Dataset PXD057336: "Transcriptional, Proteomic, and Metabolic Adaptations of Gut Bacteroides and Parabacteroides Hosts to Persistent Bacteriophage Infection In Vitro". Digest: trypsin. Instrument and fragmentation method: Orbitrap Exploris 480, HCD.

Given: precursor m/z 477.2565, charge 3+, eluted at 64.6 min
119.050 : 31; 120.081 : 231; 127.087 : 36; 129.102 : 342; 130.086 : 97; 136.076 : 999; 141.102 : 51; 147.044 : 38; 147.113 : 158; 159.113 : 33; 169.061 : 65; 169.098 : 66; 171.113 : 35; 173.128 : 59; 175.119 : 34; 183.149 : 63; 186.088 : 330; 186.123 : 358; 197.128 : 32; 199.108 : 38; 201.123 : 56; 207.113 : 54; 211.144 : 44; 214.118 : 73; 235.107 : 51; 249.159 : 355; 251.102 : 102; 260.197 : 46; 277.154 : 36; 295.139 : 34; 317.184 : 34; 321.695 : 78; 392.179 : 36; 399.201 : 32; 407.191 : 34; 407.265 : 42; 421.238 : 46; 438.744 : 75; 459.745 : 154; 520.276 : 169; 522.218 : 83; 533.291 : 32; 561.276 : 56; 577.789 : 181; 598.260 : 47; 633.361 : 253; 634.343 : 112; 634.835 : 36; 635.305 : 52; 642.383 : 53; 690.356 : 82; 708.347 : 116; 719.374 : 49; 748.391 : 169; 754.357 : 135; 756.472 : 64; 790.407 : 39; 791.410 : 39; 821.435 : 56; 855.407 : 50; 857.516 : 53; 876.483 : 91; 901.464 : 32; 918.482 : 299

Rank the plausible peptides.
{"NVGQIPLFYNHK": 0.99}

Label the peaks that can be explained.
120.081 is immonium F, 129.102 is y_1-H2O+, 130.086 is y_1-NH3+, 136.076 is immonium Y, 147.113 is y_1+, 186.123 is a_2+, 214.118 is b_2+, 399.201 is b_4+, 459.745 is y_7++, 561.276 is y_4+, 708.347 is y_5+, 821.435 is y_6+, 901.464 is y_7-NH3+, 918.482 is y_7+
Probably mixed in: YIDYKDPEFLK, 3+, precursor 477.58. Ions: 260.197 is y_2+, 277.154 is b_2+, 392.179 is b_3+, 407.265 is y_3+, 633.361 is y_5+, 748.391 is y_6+, 876.483 is y_7+